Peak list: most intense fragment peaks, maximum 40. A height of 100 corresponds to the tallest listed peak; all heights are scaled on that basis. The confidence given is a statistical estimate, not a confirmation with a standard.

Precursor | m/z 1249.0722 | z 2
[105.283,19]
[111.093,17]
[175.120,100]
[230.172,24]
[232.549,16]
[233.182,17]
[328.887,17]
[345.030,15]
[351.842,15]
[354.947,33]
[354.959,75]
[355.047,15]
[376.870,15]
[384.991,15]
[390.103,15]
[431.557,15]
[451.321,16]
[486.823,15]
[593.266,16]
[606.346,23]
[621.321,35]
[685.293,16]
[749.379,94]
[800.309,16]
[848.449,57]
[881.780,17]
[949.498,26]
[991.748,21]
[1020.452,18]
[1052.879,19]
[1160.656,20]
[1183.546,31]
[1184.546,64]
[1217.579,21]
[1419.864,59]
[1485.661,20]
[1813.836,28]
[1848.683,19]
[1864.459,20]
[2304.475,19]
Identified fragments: 175.120: y1 +R; 621.321: b3 +(tmtpro)-NSD; 749.379: b5 +GA; 848.449: b6 +V; 949.498: b7 +T; 1183.546: y9-CH4SO
Putative peptide: (tmtpro)-NSDGAVTWDEYNIQM(ox)YDR
Posterior probability: 90%
Modifications: a TMTpro tag on the N-terminus and oxidation on M15
Calculated mass: 2496.1188 Da
Backbone bonds with an ion: 5 of 17
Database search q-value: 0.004
Source protein: Reticulocalbin-2 (Rcn2, Q8BP92)
Residues: 115-132
Species: Mus musculus
Stretches of unproven order: N1-D3, G4-A5, W8-D17

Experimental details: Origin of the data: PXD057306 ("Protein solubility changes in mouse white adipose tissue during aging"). The sample was sourced from Mus musculus. Sample conditions: run type: fraction series; material: white adipose tissue; fraction: basic pH reverse phase fraction 19. The digestion used trypsin. Tandem mass spectra were obtained on Q Exactive HF by means of HCD fragmentation.